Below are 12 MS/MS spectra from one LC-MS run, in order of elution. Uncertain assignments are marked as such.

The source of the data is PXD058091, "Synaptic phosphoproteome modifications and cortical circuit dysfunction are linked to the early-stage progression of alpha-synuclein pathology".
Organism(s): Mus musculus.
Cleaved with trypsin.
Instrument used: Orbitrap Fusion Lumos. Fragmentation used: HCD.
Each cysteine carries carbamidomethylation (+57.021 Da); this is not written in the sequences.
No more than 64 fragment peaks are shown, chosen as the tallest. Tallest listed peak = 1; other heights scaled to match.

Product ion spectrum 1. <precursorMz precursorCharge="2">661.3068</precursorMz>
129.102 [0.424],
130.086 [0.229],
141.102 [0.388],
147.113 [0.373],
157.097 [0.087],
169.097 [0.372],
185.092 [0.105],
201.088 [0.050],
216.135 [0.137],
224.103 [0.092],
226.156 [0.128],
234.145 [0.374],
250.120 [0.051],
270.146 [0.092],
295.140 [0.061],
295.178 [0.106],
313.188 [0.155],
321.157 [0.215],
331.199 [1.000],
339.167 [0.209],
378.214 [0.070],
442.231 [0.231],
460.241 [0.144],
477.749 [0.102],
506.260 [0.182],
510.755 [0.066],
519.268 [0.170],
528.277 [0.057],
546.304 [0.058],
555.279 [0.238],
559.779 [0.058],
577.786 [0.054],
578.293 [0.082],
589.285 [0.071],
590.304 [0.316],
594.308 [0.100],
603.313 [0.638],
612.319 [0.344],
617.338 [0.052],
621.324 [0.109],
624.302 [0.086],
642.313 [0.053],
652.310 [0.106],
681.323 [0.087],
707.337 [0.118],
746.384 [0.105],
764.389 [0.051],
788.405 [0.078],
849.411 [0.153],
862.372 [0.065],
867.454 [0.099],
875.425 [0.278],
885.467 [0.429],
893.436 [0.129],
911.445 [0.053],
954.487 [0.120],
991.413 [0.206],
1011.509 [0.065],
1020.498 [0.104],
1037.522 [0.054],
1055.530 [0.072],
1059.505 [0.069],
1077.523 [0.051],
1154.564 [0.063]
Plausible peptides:
* PATS(ph)PKAEEPSK (confidence 99%)
Modifications: phosphorylation on S4; Mass error: +2.1 ppm; Backbone bonds with an ion: 8 of 11; From protein: Neuromodulin (Gap43, P06837); Taxon: Mus musculus
Fragment assignments:
- 147.113: y1
- 234.145: y2
- 331.199: y3
- 460.241: y4
- 589.285: y5
- 885.467: y8
- 169.097: b2
- 270.146: b3
- 862.372: b8
- 991.413: b9
- 129.102: y1-H2O
- 130.086: y1-NH3
- 216.135: y2-H2O
- 313.188: y3-H2O
- 442.231: y4-H2O
- 642.313: y6-H2O
- 867.454: y8-H2O
- 954.487: y9-H3PO4
- 477.749: y9-H3PO4²⁺
- 1055.530: y10-H3PO4
- 528.277: y10-H3PO4²⁺
- 339.167: b4-H3PO4
- 764.389: b8-H3PO4
- 893.436: b9-H3PO4
- 1077.523: b11-H3PO4
- 141.102: a2
- 612.319: parent-H3PO4²⁺
- 157.097: int PS-CO
- 185.092: int PS
- 201.088: int AE
- 226.156: int PK
- 555.279: int PKAEE

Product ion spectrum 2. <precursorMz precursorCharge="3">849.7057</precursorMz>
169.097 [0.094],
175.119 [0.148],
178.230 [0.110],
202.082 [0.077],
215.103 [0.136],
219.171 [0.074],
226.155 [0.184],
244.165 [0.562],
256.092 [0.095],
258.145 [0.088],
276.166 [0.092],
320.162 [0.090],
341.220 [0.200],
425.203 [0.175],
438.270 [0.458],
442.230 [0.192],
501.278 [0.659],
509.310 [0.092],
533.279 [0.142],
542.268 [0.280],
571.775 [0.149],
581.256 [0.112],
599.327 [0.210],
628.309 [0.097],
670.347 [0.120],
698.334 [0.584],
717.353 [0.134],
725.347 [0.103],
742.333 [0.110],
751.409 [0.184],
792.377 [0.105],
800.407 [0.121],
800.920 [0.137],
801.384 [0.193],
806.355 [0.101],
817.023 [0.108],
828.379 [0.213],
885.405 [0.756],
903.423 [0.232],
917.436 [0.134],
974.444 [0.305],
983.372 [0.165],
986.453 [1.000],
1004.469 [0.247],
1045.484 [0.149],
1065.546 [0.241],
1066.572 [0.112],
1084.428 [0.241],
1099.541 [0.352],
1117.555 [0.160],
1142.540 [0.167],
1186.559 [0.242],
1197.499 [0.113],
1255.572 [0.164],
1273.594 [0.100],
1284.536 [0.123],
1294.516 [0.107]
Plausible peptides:
* GSETGSETHES(ph)DLAPSDKEAPPPK isolated at M+1 (confidence 30%)
* GSET(ph)GSETHESDLAPSDKEAPPPK isolated at M+1 (confidence 20%)
* GS(ph)ETGSETHESDLAPSDKEAPPPK isolated at M+1 (confidence 15%)
* GSETGS(ph)ETHESDLAPSDKEAPPPK isolated at M+1 (confidence 15%)
Same sequence; the site is what is uncertain.
Fragment assignments, taking the likeliest candidate:
- 244.165: y2
- 341.220: y3
- 438.270: y4
- 509.310: y5
- 1065.546: y10
- 533.279: y10²⁺
- 226.155: y2-H2O
- 717.353: y14-H3PO4²⁺
- 256.092: b3-H2O
- 1084.428: b11-H3PO4

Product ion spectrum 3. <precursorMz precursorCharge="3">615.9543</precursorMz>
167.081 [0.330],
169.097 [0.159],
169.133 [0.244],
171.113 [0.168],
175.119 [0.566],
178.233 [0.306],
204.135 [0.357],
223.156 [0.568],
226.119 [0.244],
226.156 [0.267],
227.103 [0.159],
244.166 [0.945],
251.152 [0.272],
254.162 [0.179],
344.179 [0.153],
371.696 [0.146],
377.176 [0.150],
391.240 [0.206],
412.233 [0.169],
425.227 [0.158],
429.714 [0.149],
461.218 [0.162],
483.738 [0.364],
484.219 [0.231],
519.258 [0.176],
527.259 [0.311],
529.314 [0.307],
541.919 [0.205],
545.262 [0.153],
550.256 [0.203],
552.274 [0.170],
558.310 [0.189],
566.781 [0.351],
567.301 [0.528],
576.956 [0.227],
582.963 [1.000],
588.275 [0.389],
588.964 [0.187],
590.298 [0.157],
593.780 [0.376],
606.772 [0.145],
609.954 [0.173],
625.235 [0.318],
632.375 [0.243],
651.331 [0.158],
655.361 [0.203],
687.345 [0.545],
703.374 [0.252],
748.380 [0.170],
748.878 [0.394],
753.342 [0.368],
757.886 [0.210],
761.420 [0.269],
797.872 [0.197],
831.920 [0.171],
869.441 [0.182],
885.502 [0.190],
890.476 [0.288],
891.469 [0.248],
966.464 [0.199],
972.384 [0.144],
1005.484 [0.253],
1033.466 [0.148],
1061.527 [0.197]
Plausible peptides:
* S(ph)RSVDKSDEELQFPK isolated at M+1 (confidence 55%)
* SRS(ph)VDKSDEELQFPK isolated at M+1 (confidence 40%)
Same sequence; the site is what is uncertain.
From protein: Protein spire homolog 1 (Spire1, Q52KF3); Taxon: Mus musculus
Fragment assignments, taking the likeliest candidate:
- 244.166: y2
- 391.240: y3
- 632.375: y5
- 761.420: y6
- 890.476: y7
- 1005.484: y8
- 625.235: b5
- 753.342: b6
- 226.156: y2-H2O
- 412.233: b4-H3PO4
- 527.259: b5-H3PO4
- 655.361: b6-H3PO4
- 371.696: b7-H3PO4²⁺
- 582.963: parent-H3PO4³⁺
- 609.954: parent-NH3³⁺

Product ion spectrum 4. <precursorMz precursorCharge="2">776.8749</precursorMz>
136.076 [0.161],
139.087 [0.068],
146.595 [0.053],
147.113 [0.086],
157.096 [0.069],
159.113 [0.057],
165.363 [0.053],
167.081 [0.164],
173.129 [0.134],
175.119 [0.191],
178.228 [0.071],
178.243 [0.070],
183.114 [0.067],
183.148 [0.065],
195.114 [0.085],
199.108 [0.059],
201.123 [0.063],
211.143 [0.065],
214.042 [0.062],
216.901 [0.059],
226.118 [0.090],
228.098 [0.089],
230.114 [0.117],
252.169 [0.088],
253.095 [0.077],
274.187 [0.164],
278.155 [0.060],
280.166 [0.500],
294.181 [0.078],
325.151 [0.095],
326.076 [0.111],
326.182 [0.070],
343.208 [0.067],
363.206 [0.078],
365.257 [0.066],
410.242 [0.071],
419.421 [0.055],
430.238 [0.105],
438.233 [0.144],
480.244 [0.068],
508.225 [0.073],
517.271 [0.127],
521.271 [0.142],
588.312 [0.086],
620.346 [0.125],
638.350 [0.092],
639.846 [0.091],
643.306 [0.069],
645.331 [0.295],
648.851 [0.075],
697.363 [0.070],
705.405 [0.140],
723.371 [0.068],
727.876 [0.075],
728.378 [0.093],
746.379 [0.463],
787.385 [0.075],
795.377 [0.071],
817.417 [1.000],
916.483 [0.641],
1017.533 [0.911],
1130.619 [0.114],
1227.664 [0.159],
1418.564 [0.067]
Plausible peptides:
* TGS(ph)PLTVATGASSPAR (confidence 95%)
Modifications: phosphorylation on S3; Mass error: +3.8 ppm; Backbone bonds with an ion: 12 of 15
Fragment assignments:
- 175.119: y1
- 343.208: y3
- 430.238: y4
- 517.271: y5
- 588.312: y6
- 645.331: y7
- 746.379: y8
- 817.417: y9
- 916.483: y10
- 1017.533: y11
- 1130.619: y12
- 1227.664: y13
- 326.076: b3
- 326.182: y3-NH3
- 728.378: y8-H2O
- 648.851: y14-H3PO4²⁺
- 228.098: b3-H3PO4
- 325.151: b4-H3PO4
- 438.233: b5-H3PO4
- 638.350: b7-H3PO4
- 727.876: parent-H3PO4²⁺
- 173.129: int TV-CO
- 183.114: int TV-H2O
- 183.148: int PL-CO
- 201.123: int TV
- 211.143: int PL
- 230.114: int ATG

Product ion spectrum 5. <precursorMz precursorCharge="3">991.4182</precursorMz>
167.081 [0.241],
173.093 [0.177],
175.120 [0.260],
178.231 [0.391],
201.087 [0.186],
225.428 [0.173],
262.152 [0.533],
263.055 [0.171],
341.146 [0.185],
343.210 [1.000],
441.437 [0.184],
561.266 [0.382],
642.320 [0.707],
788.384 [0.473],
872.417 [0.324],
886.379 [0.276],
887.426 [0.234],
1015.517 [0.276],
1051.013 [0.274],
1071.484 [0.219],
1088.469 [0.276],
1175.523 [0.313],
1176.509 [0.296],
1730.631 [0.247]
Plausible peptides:
* AASETESLDQGSEPS(ph)QVSSETEPSDPAR isolated at M+1 (confidence 30%)
* AASETES(ph)LDQGSEPSQVSSETEPSDPAR isolated at M+1 (confidence 25%)
* AAS(ph)ETESLDQGSEPSQVSSETEPSDPAR isolated at M+1 (confidence 15%)
* AASET(ph)ESLDQGSEPSQVSSETEPSDPAR isolated at M+1 (confidence 10%)
Same sequence; the site is what is uncertain.
Fragment assignments, taking the likeliest candidate:
- 175.120: y1
- 343.210: y3
- 642.320: y6
- 872.417: y8
- 1175.523: y11
- 1176.509: b12
- 341.146: b4-H2O
- 886.379: b9-H2O

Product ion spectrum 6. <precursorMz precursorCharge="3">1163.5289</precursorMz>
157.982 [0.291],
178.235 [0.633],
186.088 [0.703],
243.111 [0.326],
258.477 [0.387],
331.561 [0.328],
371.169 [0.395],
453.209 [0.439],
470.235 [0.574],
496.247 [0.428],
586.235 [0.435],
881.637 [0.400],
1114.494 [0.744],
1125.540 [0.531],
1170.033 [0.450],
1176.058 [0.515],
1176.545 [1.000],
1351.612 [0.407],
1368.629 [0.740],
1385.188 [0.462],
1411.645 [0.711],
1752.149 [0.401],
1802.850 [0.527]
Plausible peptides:
* NAGQVVS(ph)PQSAPACAENKNDVSRENSTVDFSK isolated at M+2 (confidence 25%)
* NAGQVVSPQSAPACAENKNDVSRENS(ph)TVDFSK isolated at M+2 (confidence 10%)
* NAGQVVSPQSAPACAENKNDVS(ph)RENSTVDFSK isolated at M+2 (confidence 10%)
* NAGQVVSPQS(ph)APACAENKNDVSRENSTVDFSK isolated at M+2 (confidence 5%)
Same sequence; the site is what is uncertain.
Fragment assignments, taking the likeliest candidate:
- 496.247: y4
- 186.088: b2
- 243.111: b3
- 371.169: b4
- 470.235: b5
- 453.209: b5-NH3

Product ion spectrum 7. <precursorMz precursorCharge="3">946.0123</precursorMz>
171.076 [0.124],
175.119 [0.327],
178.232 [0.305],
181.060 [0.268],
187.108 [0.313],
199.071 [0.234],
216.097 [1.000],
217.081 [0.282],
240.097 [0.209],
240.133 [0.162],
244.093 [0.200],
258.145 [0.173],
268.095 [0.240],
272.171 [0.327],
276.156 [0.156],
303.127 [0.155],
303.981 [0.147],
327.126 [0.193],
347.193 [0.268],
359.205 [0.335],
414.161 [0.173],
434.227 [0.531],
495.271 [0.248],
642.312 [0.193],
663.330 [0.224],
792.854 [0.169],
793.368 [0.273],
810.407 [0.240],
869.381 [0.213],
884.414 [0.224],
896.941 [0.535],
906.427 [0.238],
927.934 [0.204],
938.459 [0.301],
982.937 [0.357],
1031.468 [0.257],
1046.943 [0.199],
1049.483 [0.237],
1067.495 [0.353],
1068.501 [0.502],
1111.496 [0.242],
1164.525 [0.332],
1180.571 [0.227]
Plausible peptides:
* SQSEEQS(ph)EAS(ph)S(ph)EHLEQFTQSAEK (confidence 45%)
* SQS(ph)EEQS(ph)EASS(ph)EHLEQFTQSAEK (confidence 15%)
* SQS(ph)EEQS(ph)EAS(ph)SEHLEQFTQSAEK (confidence 15%)
* SQS(ph)EEQSEAS(ph)S(ph)EHLEQFTQSAEK (confidence 10%)
Same sequence; the site is what is uncertain.
From protein: Soluble lamin-associated protein of 75 kDa (Fam169a, Q5XG69); Taxon: Mus musculus
Fragment assignments, taking the likeliest candidate:
- 276.156: y2
- 347.193: y3
- 434.227: y4
- 663.330: y6
- 810.407: y7
- 938.459: y8
- 1067.495: y9
- 1180.571: y10
- 216.097: b2
- 303.127: b3
- 258.145: y2-H2O
- 793.368: y7-NH3
- 1049.483: y9-H2O
- 199.071: b2-NH3
- 414.161: b4-H2O

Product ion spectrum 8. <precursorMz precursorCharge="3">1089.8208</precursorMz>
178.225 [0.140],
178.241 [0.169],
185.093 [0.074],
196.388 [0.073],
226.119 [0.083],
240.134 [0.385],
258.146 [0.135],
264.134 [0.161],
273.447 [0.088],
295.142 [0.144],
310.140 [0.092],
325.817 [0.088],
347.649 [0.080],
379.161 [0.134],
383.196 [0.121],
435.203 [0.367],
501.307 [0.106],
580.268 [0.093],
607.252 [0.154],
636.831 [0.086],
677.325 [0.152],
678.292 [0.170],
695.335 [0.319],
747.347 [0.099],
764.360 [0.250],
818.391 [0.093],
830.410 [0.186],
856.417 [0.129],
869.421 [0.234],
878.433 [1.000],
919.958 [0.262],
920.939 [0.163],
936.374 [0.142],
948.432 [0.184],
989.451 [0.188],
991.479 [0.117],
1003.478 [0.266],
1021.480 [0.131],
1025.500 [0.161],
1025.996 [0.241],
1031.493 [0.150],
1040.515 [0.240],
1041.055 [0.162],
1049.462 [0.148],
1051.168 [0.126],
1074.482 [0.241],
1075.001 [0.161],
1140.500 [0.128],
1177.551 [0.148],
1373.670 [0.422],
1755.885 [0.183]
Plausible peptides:
* EKS(ph)PPDQSAVPNT(ph)PPSTPVKLEEAGDGCAK isolated at M+1 (confidence 70%)
* EKSPPDQS(ph)AVPNT(ph)PPSTPVKLEEAGDGCAK isolated at M+1 (confidence 15%)
Same sequence; the site is what is uncertain.
Fragment assignments, taking the likeliest candidate:
- 435.203: y4
- 607.252: y6
- 678.292: y7
- 936.374: y9
- 1049.462: y10
- 1177.551: y11
- 1373.670: y13
- 1755.885: y17
- 878.433: y17²⁺
- 1074.482: y20²⁺
- 258.146: b2
- 580.268: y11-H2O²⁺
- 869.421: y17-H2O²⁺
- 919.958: y18-H3PO4²⁺
- 1025.500: y20-H3PO4²⁺
- 240.134: b2-H2O
- 764.360: b7-H3PO4
- 1021.480: b10-H3PO4
- 185.093: int PS
- 310.140: int PPD
- 383.196: int PPST
- 1025.996: y20-H3PO4²⁺ isotope

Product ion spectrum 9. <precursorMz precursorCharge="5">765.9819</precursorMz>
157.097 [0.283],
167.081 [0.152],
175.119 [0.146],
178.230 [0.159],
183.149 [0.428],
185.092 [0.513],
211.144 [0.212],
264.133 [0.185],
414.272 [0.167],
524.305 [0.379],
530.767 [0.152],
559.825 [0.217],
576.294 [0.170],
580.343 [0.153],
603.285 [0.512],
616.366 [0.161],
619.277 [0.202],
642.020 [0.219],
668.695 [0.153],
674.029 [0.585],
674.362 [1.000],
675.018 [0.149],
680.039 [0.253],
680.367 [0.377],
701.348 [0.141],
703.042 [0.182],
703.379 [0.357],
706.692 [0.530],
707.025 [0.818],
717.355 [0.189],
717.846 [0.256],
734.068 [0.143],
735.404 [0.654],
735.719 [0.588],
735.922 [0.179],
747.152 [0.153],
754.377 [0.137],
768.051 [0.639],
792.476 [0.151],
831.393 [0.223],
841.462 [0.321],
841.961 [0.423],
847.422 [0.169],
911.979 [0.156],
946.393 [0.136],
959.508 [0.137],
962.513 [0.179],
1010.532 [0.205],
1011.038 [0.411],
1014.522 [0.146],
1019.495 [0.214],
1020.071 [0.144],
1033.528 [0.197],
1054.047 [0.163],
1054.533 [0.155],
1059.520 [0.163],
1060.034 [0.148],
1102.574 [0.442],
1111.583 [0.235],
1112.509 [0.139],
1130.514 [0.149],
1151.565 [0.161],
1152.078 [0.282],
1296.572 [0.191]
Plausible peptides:
* IAKTPS(ph)PPEEPSPLPSPTAS(ph)PNHTLAPASPAPVRPR isolated at M+1 (confidence 30%)
* IAKTPS(ph)PPEEPSPLPS(ph)PTASPNHTLAPASPAPVRPR isolated at M+1 (confidence 20%)
* IAKTPSPPEEPS(ph)PLPS(ph)PTASPN(deam)HTLAPASPAPVRPR (confidence 20%)
* IAKTPS(ph)PPEEPS(ph)PLPSPTASPNHTLAPASPAPVRPR isolated at M+1 (confidence 10%)
Fragment assignments, taking the likeliest candidate:
- 175.119: y1
- 792.476: y7
- 524.305: y10²⁺
- 559.825: y11²⁺
- 616.366: y12²⁺
- 414.272: b4
- 1130.514: b10
- 580.343: b6-H3PO4
- 1112.509: b10-H2O
- 1296.572: b12-H2O

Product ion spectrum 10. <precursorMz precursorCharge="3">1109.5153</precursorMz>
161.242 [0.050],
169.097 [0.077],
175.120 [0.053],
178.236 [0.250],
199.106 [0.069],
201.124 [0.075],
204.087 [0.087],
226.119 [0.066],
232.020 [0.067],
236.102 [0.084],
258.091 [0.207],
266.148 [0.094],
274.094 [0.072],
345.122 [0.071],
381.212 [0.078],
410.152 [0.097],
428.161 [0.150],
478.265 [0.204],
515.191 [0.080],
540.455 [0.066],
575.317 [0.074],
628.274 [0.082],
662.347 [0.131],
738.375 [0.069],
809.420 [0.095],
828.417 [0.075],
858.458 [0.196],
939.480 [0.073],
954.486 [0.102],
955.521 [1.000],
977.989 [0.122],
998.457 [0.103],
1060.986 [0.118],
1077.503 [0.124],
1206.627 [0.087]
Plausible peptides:
* ISPCSTLTSSTASPPASS(ph)PCSTLPPVSTNAAAK isolated at M+1 (confidence 15%)
* ISPCSTLTSSTAS(ph)PPASSPCSTLPPVSTNAAAK isolated at M+1 (confidence 15%)
* ISPCSTLTSSTASPPASSPCS(ph)TLPPVSTNAAAK isolated at M+1 (confidence 5%)
Same sequence; the site is what is uncertain.
Fragment assignments, taking the likeliest candidate:
- 575.317: y6
- 662.347: y7
- 381.212: y8²⁺
- 955.521: y10
- 478.265: y10²⁺
- 201.124: b2
- 628.274: b6-H2O
- 169.097: int PA
- 258.091: int PC
- 266.148: int PPA
- 345.122: int SPC

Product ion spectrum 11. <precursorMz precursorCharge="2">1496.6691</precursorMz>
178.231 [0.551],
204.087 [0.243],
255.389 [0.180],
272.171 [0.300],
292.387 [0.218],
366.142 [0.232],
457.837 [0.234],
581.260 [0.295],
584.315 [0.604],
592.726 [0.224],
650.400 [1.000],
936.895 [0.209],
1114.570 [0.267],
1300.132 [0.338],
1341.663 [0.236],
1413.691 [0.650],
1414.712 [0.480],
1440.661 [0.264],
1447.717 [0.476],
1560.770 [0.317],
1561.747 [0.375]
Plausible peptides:
* KTSFDQDS(ph)DVDIFPSDFTSEPPALPR isolated at M+1 (confidence 25%)
* KTS(ph)FDQDSDVDIFPSDFTSEPPALPR isolated at M+1 (confidence 20%)
* KT(ph)SFDQDSDVDIFPSDFTSEPPALPR isolated at M+1 (confidence 15%)
Same sequence; the site is what is uncertain.
Fragment assignments, taking the likeliest candidate:
- 272.171: y2
- 650.400: y6
- 1114.570: y10
- 1413.691: y13
- 1560.770: y14

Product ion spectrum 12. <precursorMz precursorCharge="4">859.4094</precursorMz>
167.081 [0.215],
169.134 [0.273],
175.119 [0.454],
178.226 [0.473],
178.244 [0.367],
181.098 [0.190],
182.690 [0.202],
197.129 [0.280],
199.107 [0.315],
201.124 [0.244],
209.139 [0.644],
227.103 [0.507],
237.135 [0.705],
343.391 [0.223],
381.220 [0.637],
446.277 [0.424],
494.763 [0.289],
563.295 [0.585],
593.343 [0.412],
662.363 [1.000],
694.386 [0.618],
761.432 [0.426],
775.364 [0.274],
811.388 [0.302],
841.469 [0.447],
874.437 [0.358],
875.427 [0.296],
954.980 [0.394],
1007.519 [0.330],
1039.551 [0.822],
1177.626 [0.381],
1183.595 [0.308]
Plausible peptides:
* HVPASAVVS(ph)SAMNSAPVLGTS(ph)PSSPTFTFALSR isolated at M+1 (confidence 15%)
* HVPASAVVS(ph)SAMNSAPVLGTSPSS(ph)PTFTFALSR isolated at M+1 (confidence 15%)
* HVPASAVVSS(ph)AMNSAPVLGTS(ph)PSSPTFTFALSR isolated at M+1 (confidence 10%)
* HVPASAVVSS(ph)AMNSAPVLGTSPSS(ph)PTFTFALSR isolated at M+1 (confidence 10%)
Same sequence; the site is what is uncertain.
Fragment assignments, taking the likeliest candidate:
- 175.119: y1
- 446.277: y4
- 593.343: y5
- 694.386: y6
- 841.469: y7
- 1039.551: y9
- 237.135: b2
- 563.295: b6
- 662.363: b7
- 761.432: b8
- 381.220: b8²⁺
- 494.763: b11-H3PO4²⁺
- 209.139: a2
- 169.134: int VP-CO
- 181.098: int PT-H2O
- 197.129: int VP
- 199.107: int PT
- 201.124: int LS